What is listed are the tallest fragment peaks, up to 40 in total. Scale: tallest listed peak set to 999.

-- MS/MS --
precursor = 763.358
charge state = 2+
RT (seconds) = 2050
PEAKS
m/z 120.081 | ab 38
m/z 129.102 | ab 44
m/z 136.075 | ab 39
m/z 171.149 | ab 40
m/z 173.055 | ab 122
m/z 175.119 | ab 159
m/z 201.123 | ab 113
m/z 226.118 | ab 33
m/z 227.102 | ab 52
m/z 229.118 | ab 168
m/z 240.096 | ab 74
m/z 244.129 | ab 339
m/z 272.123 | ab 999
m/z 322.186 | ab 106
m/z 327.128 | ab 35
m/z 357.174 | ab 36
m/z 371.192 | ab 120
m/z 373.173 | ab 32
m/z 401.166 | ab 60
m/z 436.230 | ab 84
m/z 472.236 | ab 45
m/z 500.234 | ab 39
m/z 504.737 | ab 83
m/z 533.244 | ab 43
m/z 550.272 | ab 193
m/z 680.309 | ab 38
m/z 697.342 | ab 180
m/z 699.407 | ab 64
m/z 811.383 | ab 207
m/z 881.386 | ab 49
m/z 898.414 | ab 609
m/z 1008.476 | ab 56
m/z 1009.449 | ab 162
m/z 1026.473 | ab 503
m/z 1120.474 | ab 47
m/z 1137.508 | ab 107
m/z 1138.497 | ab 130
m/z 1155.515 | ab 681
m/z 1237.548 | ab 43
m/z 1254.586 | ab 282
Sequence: DGVVEQSNFNNFR (0.99)
Modified residues: none
Intensity explained: 91%
Backbone bonds with an ion: 11 of 12
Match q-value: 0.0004
Order not fixed by the main ion series: D1-G2
Peak annotations:
175.119	y1
322.186	y2
436.230	y3
550.272	y4
697.342	y5
811.383	y6
898.414	y7
1026.473	y8
1155.515	y9
1254.586	y10
173.055	b2
272.123	b3
371.192	b4
500.234	b5
533.244	y4-NH3
680.309	y5-NH3
881.386	y7-NH3
1009.449	y8-NH3
504.737	y8-H2O^2+
1137.508	y9-H2O
1138.497	y9-NH3
1237.548	y10-NH3
244.129	a3
472.236	a5
201.123	internal VE-CO
229.118	internal VE
357.174	internal VEQ
120.081	F immonium

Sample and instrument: The enzyme used for digestion was trypsin. The fragmentation method was HCD, and the measurements were made on Q Exactive.